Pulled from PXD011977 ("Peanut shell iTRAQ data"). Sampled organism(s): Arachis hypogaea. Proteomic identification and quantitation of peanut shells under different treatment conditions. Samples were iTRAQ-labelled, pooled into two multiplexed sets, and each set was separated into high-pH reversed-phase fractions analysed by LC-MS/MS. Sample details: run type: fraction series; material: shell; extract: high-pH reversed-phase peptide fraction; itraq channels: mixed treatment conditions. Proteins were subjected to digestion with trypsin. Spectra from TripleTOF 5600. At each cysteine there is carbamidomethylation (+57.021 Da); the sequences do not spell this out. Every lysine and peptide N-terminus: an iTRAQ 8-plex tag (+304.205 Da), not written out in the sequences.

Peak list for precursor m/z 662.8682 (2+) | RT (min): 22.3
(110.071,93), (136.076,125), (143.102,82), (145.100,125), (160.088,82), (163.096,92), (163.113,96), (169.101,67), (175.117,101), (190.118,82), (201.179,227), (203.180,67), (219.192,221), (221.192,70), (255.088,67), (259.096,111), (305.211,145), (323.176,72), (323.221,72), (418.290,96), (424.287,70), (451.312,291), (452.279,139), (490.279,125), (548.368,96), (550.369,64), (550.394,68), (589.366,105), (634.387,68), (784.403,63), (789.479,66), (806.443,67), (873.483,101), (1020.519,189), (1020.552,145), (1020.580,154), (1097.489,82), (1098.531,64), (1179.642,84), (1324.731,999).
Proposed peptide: FLSEAGIQR
Certainty: fairly confident
Modified residues: only the fixed ones
Theoretical neutral mass: 1323.7454 Da
Error: -17.7 ppm
Bond coverage: 2 of 8
Precursor neutral mass: 1323.722 Da
Stretches of unproven order: L2-Q8
Matched peaks:
175.117 → y1
305.211 → tag ion
424.287 → a1
452.279 → b1
634.387 → b3-H2O
873.483 → y8